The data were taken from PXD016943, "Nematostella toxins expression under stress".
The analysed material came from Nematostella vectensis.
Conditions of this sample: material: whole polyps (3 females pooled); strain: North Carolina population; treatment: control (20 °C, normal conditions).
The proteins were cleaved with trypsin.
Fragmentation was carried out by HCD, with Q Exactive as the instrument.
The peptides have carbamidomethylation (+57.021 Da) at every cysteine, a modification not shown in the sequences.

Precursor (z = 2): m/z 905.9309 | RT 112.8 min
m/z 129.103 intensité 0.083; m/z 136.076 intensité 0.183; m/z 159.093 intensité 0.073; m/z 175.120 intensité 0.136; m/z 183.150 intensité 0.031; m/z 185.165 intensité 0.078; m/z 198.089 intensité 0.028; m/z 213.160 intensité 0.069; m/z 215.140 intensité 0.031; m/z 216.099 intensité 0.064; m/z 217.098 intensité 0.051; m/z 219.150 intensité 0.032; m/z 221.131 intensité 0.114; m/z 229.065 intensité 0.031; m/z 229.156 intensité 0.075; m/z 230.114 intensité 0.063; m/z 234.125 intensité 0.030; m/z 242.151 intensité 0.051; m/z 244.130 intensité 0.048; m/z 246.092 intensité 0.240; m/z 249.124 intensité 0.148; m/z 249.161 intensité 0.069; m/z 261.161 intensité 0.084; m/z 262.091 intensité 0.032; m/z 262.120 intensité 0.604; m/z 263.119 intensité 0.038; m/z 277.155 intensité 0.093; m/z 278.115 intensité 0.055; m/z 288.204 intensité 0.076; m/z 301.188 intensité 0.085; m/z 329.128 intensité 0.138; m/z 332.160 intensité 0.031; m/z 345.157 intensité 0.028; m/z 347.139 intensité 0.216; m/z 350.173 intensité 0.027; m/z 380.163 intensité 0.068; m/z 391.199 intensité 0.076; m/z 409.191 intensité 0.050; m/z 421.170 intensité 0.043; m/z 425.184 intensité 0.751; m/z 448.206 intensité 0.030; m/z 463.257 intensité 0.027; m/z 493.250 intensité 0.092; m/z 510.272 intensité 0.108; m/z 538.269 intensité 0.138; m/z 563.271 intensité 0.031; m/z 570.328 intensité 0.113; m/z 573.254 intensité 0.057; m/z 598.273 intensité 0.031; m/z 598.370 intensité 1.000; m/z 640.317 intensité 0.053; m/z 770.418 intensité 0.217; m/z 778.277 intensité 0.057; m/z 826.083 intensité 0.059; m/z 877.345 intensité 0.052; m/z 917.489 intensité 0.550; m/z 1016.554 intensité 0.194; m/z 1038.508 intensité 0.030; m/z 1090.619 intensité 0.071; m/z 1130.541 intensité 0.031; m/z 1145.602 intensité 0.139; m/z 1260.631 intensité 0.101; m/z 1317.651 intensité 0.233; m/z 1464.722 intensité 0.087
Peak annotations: 598.370 y5, 917.489 y8, 246.092 b2, 1317.651 y12, 770.418 y7, 347.139 b3, 1016.554 y9, 249.124 internal TF, 1145.602 y10, 329.128 b3-H2O, 175.120 y1, 221.131 internal TF-CO, 1260.631 y11, 1464.722 y13, 185.165 internal VL-CO, 288.204 y2, 213.160 internal VL, 216.099 internal NT, 778.277 b7-NH3, 877.345 b8-NH3, 229.065 b2-NH3, 198.089 internal NT-H2O
Leading candidate: MNTFGDEVFGDPNVLR 99%
Modifications: none
Formula: C79H119N21O26S
Calculated mass: 1809.8356 Da
Error: +6.4 ppm
Explained intensity: 51%
Bond coverage: 11 of 15
Species: Nematostella vectensis
Observed mass: 1809.847 Da
Residues the ladder does not order: M1-N2, G10-D11, P12-V14